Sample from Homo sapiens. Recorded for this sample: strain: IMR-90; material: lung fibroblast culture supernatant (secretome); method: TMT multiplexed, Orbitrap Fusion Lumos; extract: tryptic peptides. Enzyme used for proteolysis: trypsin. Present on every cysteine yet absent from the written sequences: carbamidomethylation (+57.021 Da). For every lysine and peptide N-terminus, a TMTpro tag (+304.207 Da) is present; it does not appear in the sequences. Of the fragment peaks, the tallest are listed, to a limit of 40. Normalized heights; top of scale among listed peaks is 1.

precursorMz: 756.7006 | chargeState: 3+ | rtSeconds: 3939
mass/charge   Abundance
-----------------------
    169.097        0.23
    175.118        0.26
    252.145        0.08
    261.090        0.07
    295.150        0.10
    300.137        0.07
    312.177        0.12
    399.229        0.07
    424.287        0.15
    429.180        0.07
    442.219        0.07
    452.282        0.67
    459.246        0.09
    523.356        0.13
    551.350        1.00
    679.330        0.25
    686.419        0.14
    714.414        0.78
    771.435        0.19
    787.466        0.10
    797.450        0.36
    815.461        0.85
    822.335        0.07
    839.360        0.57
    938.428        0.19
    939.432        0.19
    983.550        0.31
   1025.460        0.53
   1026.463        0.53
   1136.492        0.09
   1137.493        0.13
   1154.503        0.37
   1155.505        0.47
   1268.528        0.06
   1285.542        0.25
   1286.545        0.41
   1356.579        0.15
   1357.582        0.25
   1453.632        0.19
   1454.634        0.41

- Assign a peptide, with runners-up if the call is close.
  * FVYTPAMESVCGYFHR (99%)

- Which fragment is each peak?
  - b2, 551.350
- b4, 815.461
- b3, 714.414
- b1, 452.282
- y6, 839.360
- y8 isotope, 1026.463
- y8, 1025.460
- y9 isotope, 1155.505
- y9, 1154.503
- b4-H2O, 797.450
- b6, 983.550
- y1, 175.118
- y10, 1285.542
- y5, 679.330
- int. PA, 169.097
- y7 isotope, 939.432
- y7, 938.428
- y12, 1453.632
- y11, 1356.579
- a1, 424.287
- a3, 686.419
- a2, 523.356
- y2, 312.177
- a4, 787.466
- y2-NH3, 295.150
- y3, 459.246
- y9-H2O, 1136.492
- int. PAME, 429.180
- int. PAM, 300.137
- y6-NH3, 822.335
- int. ME, 261.090
- y3-NH3, 442.219
- y10-NH3, 1268.528

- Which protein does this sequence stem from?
  Metalloproteinase inhibitor 1 (TIMP1, P01033), residues 83 to 98.